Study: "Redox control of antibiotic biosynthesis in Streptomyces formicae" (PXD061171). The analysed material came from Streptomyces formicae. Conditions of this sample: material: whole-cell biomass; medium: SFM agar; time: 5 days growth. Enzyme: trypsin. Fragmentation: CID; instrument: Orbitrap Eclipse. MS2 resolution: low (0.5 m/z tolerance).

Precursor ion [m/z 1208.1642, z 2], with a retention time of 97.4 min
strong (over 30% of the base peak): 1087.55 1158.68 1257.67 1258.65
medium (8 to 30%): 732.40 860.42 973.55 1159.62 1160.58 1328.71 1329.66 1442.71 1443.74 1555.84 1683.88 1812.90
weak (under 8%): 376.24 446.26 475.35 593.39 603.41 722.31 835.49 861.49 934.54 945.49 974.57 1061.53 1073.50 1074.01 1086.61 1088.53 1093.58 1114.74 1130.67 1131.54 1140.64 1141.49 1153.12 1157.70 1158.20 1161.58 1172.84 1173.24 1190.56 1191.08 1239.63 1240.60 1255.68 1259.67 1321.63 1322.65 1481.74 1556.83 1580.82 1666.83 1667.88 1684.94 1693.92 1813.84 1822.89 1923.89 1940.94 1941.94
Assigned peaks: 376.24 b1 | 446.26 y4 | 475.35 b2 | 593.39 y5 | 603.41 b3 | 722.31 y6 | 732.40 b4 | 835.49 y7 | 860.42 b5 | 861.49 b5 13C | 934.54 y8 | 945.49 a6 | 973.55 b6 | 974.57 b6 13C | 1087.55 b7 | 1088.53 b7 13C | 1130.67 a8 | 1140.64 b8-H2O | 1141.49 b8-NH3 | 1158.68 b8 | 1159.62 b8 13C | 1160.58 y10 | 1161.58 y10 13C | 1239.63 y11-H2O | 1240.60 y11-NH3 | 1255.68 b9 | 1257.67 y11 | 1258.65 y11 13C | 1328.71 y12 | 1329.66 y12 13C | 1442.71 y13 | 1443.74 y13 13C | 1481.74 b11 | 1555.84 y14 | 1556.83 y14 13C | 1580.82 b12 | 1666.83 y15-NH3 | 1667.88 y15-NH3 13C | 1683.88 y15 | 1684.94 y15 13C | 1693.92 b13 | 1812.90 y16 | 1813.84 y16 13C | 1822.89 b14 | 1923.89 y17-NH3 | 1940.94 y17 | 1941.94 y17 13C
Hits:
1) [TMTpro]-AVQEQLNAPPEVLEFIASR [very strong, 99%]
Calculated monoisotopic mass: 2414.3130 Da
Explained intensity: 92%
Bond coverage: 14 of 18
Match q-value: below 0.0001
From protein: Chromosomal replication initiator protein DnaA (dnaA, A0A291QBA1)
Protein positions: 439-457
Protein's organism: Streptomyces formicae
Measured neutral mass: 2414.314 Da